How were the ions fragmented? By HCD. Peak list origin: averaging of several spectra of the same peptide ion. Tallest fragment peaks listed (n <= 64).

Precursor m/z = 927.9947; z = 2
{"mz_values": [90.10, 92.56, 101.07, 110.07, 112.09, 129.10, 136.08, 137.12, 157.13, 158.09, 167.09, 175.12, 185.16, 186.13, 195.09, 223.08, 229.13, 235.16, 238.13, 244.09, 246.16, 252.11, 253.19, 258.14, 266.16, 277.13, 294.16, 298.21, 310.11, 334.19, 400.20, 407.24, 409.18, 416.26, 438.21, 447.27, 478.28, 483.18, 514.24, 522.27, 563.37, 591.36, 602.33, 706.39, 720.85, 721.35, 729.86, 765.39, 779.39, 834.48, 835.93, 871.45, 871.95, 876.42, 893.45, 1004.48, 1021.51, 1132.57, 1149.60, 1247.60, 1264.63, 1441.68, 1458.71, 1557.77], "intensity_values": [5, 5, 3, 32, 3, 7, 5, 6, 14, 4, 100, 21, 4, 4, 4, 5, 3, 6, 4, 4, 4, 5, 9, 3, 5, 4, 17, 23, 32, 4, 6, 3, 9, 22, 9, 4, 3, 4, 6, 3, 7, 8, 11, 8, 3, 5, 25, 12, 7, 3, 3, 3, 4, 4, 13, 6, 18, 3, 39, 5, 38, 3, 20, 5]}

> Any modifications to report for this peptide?
Yes, record carbamidomethylation on H5.

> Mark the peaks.
175.12 is y1, 246.16 is y2, 416.26 is y4, 602.33 is y6, 765.39 is y7, 893.45 is y8, 1021.51 is y9, 1149.60 is y10, 1264.63 is y11, 1458.71 is y12, 729.86 is y12²⁺, 1557.77 is y13, 779.39 is y13²⁺, 835.93 is y14²⁺, 871.45 is y15²⁺, 298.21 is b3, 591.36 is b5, 706.39 is b6, 834.48 is b7, 158.09 is y1-NH3, 229.13 is y2-NH3, 876.42 is y8-NH3, 1004.48 is y9-NH3, 1132.57 is y10-NH3, 1247.60 is y11-NH3, 1441.68 is y12-NH3, 720.85 is y12-H2O²⁺, 721.35 is y12-NH3²⁺, 157.13 is a2, 563.37 is a5, 244.09 is int(GEG), 266.16 is int(VH(+57.02)-CO), 294.16 is int(VH(+57.02)), 310.11 is int(H(+57.02)D), 407.24 is int(IVH(+57.02)), 409.18 is int(VH(+57.02)D), 438.21 is int(H(+57.02)DK), 478.28 is int(AIVH(+57.02)), 522.27 is int(IVH(+57.02)D), 101.07 is immonium Q, 110.07 is immonium H, 112.09 is immonium R-NH3, 136.08 is immonium Y, 871.95 is y15²⁺ 13C

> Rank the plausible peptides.
IAIVH(+57.02)DKQQYGEGLAR (confidence 99%)

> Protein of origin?
Leu/Ile/Val-binding protein (livJ, P0AD96), residues 164 to 179.

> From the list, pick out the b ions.
b3, b5, b6 and b7.

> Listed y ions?
y1, y2, y4, y6, y7, y8, y9, y10, y11, y12, y13, y14 and y15.